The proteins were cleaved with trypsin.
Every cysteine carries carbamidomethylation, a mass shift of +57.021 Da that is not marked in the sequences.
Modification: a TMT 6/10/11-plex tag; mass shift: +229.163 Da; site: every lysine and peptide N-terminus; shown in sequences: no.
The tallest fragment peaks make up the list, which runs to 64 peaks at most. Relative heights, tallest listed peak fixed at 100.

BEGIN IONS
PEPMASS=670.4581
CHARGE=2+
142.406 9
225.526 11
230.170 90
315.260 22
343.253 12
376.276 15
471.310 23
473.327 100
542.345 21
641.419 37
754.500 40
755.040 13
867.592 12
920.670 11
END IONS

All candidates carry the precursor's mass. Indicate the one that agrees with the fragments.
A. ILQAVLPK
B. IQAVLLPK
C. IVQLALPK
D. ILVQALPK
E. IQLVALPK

Answer B: IQAVLLPK. Matching the b and y ions to the spectrum gives 5 for A, 8 for B, 5 for C, 5 for D and 6 for E.

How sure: almost certain
Peaks accounted for: 230.170 cleaved tag | 315.260 a1 | 343.253 b1 | 376.276 y1 | 471.310 b2 | 473.327 y2 | 542.345 b3 | 641.419 b4 | 754.500 b5 | 867.592 b6